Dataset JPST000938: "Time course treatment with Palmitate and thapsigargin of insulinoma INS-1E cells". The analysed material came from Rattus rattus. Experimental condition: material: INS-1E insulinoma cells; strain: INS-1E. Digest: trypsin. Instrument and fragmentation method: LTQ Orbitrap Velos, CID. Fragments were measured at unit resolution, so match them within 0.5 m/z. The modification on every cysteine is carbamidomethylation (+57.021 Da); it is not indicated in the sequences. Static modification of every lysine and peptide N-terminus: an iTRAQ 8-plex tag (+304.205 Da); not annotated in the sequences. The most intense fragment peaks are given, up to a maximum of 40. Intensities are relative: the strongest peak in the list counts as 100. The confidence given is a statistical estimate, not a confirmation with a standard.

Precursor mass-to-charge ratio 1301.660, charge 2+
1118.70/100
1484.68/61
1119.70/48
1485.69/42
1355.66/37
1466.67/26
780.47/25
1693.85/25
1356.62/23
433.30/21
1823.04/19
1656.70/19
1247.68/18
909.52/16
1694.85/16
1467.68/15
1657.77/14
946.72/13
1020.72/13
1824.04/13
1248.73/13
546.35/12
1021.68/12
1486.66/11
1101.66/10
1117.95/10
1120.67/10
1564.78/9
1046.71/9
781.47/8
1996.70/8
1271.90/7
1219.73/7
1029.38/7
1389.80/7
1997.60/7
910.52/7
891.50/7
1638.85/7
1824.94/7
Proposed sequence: QLPFRGDEGIFEESFIEER
Confidence: 99%
Modified residues: only the fixed ones
Calculated mass: 2601.3018 Da
Explained intensity: 84%
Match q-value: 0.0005
Observed mass: 2601.305 Da
Annotation: 433.30 = b1 or y3, 546.35 = y4 or b2, 780.47 = y6, 781.47 = y6 iso1, 891.50 = y7-H2O, 909.52 = y7, 910.52 = y7 iso1, 946.72 = b5, 1101.66 = b7-NH3, 1118.70 = b7, 1119.70 = b7 iso1, 1219.73 = a8, 1247.68 = b8, 1248.73 = b8 iso1, 1355.66 = y11, 1356.62 = y11 iso1, 1389.80 = a10, 1466.67 = y12-H2O, 1484.68 = y12, 1485.69 = y12 iso1, 1564.78 = b11, 1638.85 = y14-H2O, 1656.70 = y14, 1657.77 = y14 iso1, 1693.85 = b12, 1694.85 = b12 iso1, 1823.04 = b13, 1824.04 = b13 iso1